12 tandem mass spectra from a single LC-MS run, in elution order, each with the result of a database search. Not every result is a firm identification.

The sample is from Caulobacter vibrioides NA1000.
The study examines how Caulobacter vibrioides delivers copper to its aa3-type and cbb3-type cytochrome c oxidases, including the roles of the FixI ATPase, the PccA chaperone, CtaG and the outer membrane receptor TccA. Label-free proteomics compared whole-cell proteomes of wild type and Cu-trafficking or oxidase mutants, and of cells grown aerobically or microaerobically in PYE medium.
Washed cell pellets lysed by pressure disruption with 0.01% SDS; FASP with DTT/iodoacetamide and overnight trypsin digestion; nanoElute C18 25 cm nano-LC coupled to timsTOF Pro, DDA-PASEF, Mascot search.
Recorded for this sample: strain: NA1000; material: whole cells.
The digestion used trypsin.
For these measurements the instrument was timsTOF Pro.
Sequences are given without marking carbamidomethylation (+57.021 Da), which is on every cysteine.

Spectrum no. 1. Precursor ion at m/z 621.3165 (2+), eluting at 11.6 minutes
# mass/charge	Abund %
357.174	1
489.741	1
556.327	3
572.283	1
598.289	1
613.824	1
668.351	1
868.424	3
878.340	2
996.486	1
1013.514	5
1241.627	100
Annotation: b(3) 357.174, y(4) 556.327, y(5)-NH3 668.351, y(7)-NH3 868.424, y(8)-NH3 996.486, y(8) 1013.514, parent 1241.627
Best candidate: VEQAEEPQRR
Estimated probability: 90%
Formula: C50H84N18O19
Protein match: Zinc metalloprotease (CCNA_01955, A0A0H3C7U4)
Species: Caulobacter vibrioides
Residues whose order the peaks leave open: V1-E2, A4-E6, P7-R10

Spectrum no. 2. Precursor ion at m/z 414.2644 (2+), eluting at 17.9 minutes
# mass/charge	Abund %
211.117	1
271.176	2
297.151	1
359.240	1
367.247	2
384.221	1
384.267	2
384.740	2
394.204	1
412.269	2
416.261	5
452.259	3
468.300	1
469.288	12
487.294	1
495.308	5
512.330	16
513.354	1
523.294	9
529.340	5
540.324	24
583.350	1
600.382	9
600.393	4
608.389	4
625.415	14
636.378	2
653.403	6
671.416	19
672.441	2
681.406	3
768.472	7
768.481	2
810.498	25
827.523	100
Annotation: b(2)-NH3 211.117, y(2)-NH3 271.176, y(3) 359.240, b(4) 412.269, y(4) 416.261, b(5)-NH3 452.259, b(5) 469.288, a(6) 512.330, b(6)-NH3 523.294, y(5) 529.340, b(6) 540.324, y(6)-NH3 583.350, y(6) 600.382, a(7) 625.415, b(7)-NH3 636.378, b(7) 653.403, y(7) 671.416, parent 827.523
Best candidate: RAALGAIR
Estimated probability: 99%
Formula: C35H66N14O9
Protein match: Glycine--tRNA ligase beta subunit (glyS, A0A0H3C804)
Species: Caulobacter vibrioides
Residues whose order the peaks leave open: none

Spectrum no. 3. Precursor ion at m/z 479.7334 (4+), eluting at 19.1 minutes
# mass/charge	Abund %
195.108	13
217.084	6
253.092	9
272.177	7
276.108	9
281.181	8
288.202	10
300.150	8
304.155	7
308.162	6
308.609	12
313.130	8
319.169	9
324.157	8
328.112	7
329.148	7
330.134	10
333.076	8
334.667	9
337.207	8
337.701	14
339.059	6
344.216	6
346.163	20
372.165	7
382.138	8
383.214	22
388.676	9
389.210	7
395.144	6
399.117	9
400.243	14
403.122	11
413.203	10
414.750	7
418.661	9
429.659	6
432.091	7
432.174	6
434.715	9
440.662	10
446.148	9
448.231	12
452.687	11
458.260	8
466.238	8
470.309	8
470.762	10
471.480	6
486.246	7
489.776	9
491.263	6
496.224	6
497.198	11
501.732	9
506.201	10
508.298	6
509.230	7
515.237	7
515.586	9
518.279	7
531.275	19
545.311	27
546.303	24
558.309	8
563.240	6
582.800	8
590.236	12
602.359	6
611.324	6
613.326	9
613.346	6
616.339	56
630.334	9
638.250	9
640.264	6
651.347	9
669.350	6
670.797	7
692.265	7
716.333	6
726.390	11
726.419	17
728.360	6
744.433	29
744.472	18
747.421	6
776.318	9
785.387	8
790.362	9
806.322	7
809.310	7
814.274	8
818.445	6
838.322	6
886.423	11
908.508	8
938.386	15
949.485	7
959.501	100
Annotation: y(2) 288.202, b(3) 372.165, y(9)++ 489.776, b(4) 509.230, y(14)+++ 515.586, y(5) 545.311, y(6) 616.339, y(7)-H2O 726.419, y(7) 744.433, b(7)-H2O 806.322, b(8) 938.386
Best candidate: YHAHDEANAYKAGEAIR
Estimated probability: 90%
Formula: C83H122N26O27
Protein match: Small ribosomal subunit protein uS17 (rpsQ, B8H4E3)
Species: Caulobacter vibrioides
Residues whose order the peaks leave open: Y1-A3, D5-N8, A9-Y10, G13-A15, I16-R17

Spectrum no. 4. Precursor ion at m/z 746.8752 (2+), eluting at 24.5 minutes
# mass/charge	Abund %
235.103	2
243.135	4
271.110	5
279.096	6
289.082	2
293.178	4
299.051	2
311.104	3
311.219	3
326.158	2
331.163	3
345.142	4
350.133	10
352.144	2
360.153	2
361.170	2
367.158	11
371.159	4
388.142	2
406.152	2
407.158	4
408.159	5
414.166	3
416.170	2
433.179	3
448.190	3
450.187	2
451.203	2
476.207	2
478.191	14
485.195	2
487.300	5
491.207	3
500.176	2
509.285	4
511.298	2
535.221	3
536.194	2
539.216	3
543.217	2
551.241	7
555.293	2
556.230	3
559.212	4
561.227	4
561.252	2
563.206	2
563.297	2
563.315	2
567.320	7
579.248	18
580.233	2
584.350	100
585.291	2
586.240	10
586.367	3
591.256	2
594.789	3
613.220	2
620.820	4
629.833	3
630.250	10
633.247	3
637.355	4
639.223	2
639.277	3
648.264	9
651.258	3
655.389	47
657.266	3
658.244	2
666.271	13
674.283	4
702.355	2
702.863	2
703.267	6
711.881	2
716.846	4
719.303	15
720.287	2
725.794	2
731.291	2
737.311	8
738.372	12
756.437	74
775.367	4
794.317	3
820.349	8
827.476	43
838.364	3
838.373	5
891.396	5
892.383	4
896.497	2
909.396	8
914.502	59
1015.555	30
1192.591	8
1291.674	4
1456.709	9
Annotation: b(2) 235.103, int YD 279.096, int SATA 331.163, int DQT 345.142, b(3) 350.133, int TSAT 361.170, int YDQ 407.158, b(4) 478.191, y(5) 487.300, b(5)-H2O 561.227, y(12)-H2O++ 563.297, y(6)-NH3 567.320, b(5) 579.248, y(6) 584.350, y(13)-H2O++ 620.820, y(13)++ 629.833, b(6)-H2O 648.264, y(7) 655.389, b(6) 666.271, y(14)-H2O++ 702.355, y(14)-H2O++ 13C 702.863, b(7)-H2O 719.303, b(7)-NH3 720.287, b(7) 737.311, parent-NH3++ 738.372, y(8) 756.437, b(8)-H2O 820.349, y(9) 827.476, b(8) 838.364, b(9)-H2O 891.396, b(9)-NH3 892.383, y(10)-H2O 896.497, b(9) 909.396, y(10) 914.502, y(11) 1015.555
Best candidate: AYDQTSATAPGLAAR
Estimated probability: 99%
Formula: C63H101N19O23
Protein match: Adenosine 5'-phosphosulfate reductase (cysH, A0A0H3C7B1)
Species: Caulobacter vibrioides
Residues whose order the peaks leave open: A1-Y2, G11-R15

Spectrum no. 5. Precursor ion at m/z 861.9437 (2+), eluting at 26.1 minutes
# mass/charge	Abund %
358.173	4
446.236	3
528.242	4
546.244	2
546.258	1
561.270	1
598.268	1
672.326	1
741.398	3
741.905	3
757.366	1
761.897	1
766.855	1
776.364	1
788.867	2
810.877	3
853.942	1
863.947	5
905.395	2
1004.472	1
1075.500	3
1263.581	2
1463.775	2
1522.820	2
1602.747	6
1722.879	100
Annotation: y(3)-NH3 358.173, y(4) 446.236, y(5) 561.270, y(14)++ 761.897, y(14) 1522.820, parent 1722.879
Best candidate: AEAAENRPLPIDAEAR
Estimated probability: 60%

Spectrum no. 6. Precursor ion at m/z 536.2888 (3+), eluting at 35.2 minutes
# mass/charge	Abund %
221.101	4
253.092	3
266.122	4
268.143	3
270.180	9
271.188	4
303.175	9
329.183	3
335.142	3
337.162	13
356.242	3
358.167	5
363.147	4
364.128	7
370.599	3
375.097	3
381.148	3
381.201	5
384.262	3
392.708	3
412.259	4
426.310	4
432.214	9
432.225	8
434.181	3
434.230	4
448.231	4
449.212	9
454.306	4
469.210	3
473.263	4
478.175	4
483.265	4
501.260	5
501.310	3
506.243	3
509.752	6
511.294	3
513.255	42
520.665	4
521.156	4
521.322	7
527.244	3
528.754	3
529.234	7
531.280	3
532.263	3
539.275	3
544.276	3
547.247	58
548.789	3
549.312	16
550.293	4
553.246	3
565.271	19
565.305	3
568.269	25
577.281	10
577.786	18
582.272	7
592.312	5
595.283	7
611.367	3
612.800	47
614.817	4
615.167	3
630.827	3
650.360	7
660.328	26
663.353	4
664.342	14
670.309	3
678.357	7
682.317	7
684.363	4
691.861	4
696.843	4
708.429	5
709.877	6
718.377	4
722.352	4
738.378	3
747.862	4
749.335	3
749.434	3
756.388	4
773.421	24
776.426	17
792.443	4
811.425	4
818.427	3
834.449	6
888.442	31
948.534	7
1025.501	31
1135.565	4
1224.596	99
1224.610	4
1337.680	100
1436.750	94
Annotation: int HD 253.092, b(3) 270.180, y(3) 303.175, int AQH 337.162, a(5) 426.310, y(4) 432.225, b(5) 454.306, y(9)++ 513.255, y(5)-H2O 529.234, y(5) 547.247, y(10)-H2O++ 568.269, y(10)++ 577.281, y(11)++ 612.800, y(6) 660.328, y(13)-H2O++ 709.877, y(7)-NH3 756.388, y(7) 773.421, b(8) 834.449, y(8) 888.442, y(9) 1025.501, y(10)-H2O 1135.565, y(11) 1224.596, y(12) 1337.680, y(13) 1436.750
Best candidate: GIVIAQHDLLDEAGR
Estimated probability: 99%
Formula: C69H115N21O23
Protein match: Hot dog superfamily protein (CCNA_00216, A0A0H3C5E6)
Species: Caulobacter vibrioides
Residues whose order the peaks leave open: G1-I2, A13-R15

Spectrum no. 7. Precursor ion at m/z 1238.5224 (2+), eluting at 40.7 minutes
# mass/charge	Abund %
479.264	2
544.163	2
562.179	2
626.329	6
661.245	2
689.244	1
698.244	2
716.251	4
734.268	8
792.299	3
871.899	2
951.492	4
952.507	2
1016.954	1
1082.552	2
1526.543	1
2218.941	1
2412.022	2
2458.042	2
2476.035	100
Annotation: y(4) 479.264, b(5)-H2O 544.163, b(5) 562.179, y(5) 626.329, b(7)-H2O 716.251, b(7) 734.268, y(15)++ 871.899, y(8) 951.492, y(9) 1082.552, parent 2476.035
Best candidate: EEMGDTAPSM[Oxidation]EEAMPEVFGQFK
Estimated probability: 75%
Not ruled out: EEMGDTAPSMEEAM[Oxidation]PEVFGQFK - 15%
Same sequence; the site is what is uncertain.
Protein match: Pyruvate, phosphate dikinase (CCNA_01538, A0A0H3C7L8)
Species: Caulobacter vibrioides

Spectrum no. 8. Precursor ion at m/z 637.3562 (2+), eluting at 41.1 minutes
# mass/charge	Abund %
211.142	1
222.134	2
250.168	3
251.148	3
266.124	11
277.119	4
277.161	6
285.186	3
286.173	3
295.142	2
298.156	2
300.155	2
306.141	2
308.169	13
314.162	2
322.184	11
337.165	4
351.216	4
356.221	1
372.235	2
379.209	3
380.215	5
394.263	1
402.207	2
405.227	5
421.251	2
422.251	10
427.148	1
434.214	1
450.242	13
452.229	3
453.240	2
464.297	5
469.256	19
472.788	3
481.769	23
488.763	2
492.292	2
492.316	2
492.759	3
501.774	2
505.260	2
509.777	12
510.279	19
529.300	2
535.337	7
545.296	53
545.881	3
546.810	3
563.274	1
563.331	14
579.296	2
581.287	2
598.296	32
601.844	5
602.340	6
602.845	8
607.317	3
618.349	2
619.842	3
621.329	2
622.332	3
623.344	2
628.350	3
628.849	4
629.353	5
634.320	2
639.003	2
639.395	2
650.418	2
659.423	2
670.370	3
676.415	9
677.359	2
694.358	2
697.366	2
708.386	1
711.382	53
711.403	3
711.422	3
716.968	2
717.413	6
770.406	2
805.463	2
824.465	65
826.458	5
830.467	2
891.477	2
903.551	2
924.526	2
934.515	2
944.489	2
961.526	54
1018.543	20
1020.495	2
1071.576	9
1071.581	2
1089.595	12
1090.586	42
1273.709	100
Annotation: int HL 251.148, int AGH 266.124, int EF 277.119, int FF 295.142, int GHL 308.169, y(2) 322.184, int LLE 356.221, int IAGH 379.209, a(5) 422.251, b(5) 450.242, y(3)-NH3 452.229, y(3) 469.256, y(8)++ 509.777, a(6) 535.337, y(9)++ 545.296, b(6) 563.331, y(4) 598.296, y(10)++ 601.844, y(10)++ 13C 602.340, y(10)++ 13C2 602.845, parent-H2O++ 628.350, parent-NH3++ 628.849, parent-NH3++ 13C 629.353, b(7) 676.415, y(5)-NH3 694.358, y(5) 711.382, b(8) 805.463, y(6) 824.465, b(9)-H2O 934.515, y(7)-NH3 944.489, y(7) 961.526, y(8) 1018.543, y(9)-H2O 1071.576, y(9) 1089.595, parent 1273.709
Best candidate: AIAGHLLEFFR
Estimated probability: 99%
Formula: C61H92N16O14
Protein match: Succinyl-CoA:coenzyme A transferase (CCNA_03840, A0A0H3CG62)
Species: Caulobacter vibrioides
Residues whose order the peaks leave open: F10-R11

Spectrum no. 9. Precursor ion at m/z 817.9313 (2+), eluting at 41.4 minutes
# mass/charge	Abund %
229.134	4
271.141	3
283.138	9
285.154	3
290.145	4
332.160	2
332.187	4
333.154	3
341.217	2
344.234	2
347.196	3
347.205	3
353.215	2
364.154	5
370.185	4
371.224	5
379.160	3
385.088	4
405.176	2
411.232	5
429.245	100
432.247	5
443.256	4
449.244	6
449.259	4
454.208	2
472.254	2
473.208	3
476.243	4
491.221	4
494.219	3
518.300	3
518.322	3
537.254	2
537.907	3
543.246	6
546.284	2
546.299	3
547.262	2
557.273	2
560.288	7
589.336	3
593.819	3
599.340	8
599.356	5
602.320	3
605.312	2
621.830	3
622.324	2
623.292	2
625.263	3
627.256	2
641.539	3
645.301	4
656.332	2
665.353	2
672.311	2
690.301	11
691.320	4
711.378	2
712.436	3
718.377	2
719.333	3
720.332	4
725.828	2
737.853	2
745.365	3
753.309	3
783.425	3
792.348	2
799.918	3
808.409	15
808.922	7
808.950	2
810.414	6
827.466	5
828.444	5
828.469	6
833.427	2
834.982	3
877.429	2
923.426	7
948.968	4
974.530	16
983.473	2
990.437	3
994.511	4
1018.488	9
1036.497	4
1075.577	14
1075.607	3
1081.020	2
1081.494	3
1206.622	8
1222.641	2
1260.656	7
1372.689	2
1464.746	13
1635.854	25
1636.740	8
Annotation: int PGQ 283.138, y(3) 332.187, int FGQ 333.154, y(4)-H2O 411.232, y(4) 429.245, b(6)-NH3 543.246, b(6) 560.288, y(6) 599.356, y(11)++ 602.320, y(12)-H2O++ 621.830, y(12)-NH3++ 622.324, y(7) 712.436, b(8) 808.409, parent-H2O++ 808.922, y(8) 827.466, b(9) 923.426, y(9) 974.530, b(10)-H2O 1018.488, b(10) 1036.497, y(10) 1075.577, b(12) 1206.622, y(12) 1260.656, y(14) 1464.746
Best candidate: AVGFGQTFDIGIPGQK
Estimated probability: 99%
Formula: C75H115N19O22
Protein match: Cell elongation specific D,D-transpeptidase (CCNA_01615, A0A0H3C8J0)
Species: Caulobacter vibrioides
Residues whose order the peaks leave open: A1-V2, G3-F4, G11-I12, G14-K16

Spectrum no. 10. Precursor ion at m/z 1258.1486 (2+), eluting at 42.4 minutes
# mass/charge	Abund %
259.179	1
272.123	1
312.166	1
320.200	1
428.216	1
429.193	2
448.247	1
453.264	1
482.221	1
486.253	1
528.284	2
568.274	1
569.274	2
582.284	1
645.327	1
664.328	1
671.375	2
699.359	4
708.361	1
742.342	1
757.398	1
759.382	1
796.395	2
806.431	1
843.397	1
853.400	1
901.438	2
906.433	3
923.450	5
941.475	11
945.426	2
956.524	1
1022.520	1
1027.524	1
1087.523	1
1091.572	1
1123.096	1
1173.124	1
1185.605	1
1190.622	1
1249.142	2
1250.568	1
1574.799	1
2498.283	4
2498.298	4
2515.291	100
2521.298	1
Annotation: b(3) 272.123, y(4) 448.247, b(6)-H2O 568.274, a(7) 671.375, b(7) 699.359, b(8)-NH3 796.395, y(8) 806.431, b(9)-NH3 853.400, b(10)-H2O 923.450, b(10) 941.475, y(21)++ 1022.520, y(11) 1091.572, y(12) 1190.622, parent-H2O++ 1249.142, y(16) 1574.799, parent 2515.291
Best candidate: GDVLSNINGAPVTSVADVTSAVETAK
Estimated probability: 90%
Formula: C106H179N29O41
Protein match: DegP/HtrA-family serine protease (CCNA_02846, A0A0H3CA51)
Species: Caulobacter vibrioides
Residues whose order the peaks leave open: G1-V3, L4-S5, N6-I7, N8-A10, P11-S14, A16-V18, T19-V22, E23-K26

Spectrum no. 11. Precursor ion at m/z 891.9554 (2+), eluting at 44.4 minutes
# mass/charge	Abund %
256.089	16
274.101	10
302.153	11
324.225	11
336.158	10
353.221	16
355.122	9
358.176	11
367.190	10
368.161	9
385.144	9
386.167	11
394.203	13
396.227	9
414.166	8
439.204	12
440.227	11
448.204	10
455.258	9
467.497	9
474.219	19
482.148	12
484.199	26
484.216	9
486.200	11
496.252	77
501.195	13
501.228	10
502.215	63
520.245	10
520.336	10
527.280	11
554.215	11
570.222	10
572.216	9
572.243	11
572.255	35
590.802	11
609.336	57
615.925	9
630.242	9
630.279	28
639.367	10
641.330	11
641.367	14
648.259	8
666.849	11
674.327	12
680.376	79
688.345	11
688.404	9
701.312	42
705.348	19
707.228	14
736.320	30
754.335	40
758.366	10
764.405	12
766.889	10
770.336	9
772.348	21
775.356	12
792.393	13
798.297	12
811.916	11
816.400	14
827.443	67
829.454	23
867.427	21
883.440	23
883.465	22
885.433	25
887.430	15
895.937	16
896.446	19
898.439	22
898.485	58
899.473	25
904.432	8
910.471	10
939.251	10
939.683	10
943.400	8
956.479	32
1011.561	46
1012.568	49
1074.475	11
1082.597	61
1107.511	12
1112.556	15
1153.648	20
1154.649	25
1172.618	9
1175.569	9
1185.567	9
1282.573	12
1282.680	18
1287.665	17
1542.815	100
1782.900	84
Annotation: int GEQA 386.167, a(5) 474.219, b(5)-H2O 484.199, y(4) 496.252, b(5) 502.215, y(5) 609.336, b(6) 630.279, y(6) 680.376, b(7) 701.312, b(8)-H2O 754.335, b(8) 772.348, y(7) 827.443, b(9)-H2O 867.427, parent-NH3++ 883.440, b(9) 885.433, y(8) 898.485, b(10) 956.479, y(9) 1011.561, y(9) 13C 1012.568, y(10) 1082.597, y(11) 1153.648, y(11) 13C 1154.649, b(13) 1287.665, parent 1782.900
Best candidate: SLDGEQAALAFALGTYR
Estimated probability: 99%
Formula: C79H123N21O26
Protein match: Leucyl aminopeptidase (CCNA_03032, A0A0H3CDR6)
Species: Caulobacter vibrioides
Residues whose order the peaks leave open: S1-E5, G14-R17

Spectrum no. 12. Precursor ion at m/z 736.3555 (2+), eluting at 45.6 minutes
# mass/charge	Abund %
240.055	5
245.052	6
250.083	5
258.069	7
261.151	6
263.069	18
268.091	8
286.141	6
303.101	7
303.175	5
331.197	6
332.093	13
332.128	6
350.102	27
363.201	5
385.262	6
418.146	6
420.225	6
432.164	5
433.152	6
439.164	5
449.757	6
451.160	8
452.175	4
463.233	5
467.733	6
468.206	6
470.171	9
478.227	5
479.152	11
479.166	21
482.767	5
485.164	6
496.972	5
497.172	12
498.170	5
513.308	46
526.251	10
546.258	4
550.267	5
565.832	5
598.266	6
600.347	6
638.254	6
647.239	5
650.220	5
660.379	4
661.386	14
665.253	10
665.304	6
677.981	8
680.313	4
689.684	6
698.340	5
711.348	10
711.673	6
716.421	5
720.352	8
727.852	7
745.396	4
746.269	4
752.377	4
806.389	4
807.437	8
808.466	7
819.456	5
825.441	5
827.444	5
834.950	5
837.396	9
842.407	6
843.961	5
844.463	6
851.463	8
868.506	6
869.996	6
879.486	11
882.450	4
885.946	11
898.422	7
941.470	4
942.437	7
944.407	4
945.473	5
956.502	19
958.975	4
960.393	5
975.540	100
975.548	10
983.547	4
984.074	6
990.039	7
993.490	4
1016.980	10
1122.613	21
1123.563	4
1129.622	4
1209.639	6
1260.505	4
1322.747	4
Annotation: b(2) 263.069, y(3) 303.175, b(3)-H2O 332.093, b(3) 350.102, int FPAF 463.233, b(4)-H2O 479.166, b(4) 497.172, y(5) 513.308, b(6)-H2O 647.239, y(6) 660.379, b(6) 665.253, parent-NH3++ 727.852, y(7) 807.437, y(9) 975.540, y(10) 1122.613, y(11) 1209.639
Best candidate: M[Oxidation]DSFPAFFPLAGR
Estimated probability: 99%
Formula: C69H98N16O18S
Protein match: precorrin-2 dehydrogenase (CCNA_00024, A0A0H3C2J6)
Species: Caulobacter vibrioides
Residues whose order the peaks leave open: M1-D2, P5-A6, P9-L10, A11-R13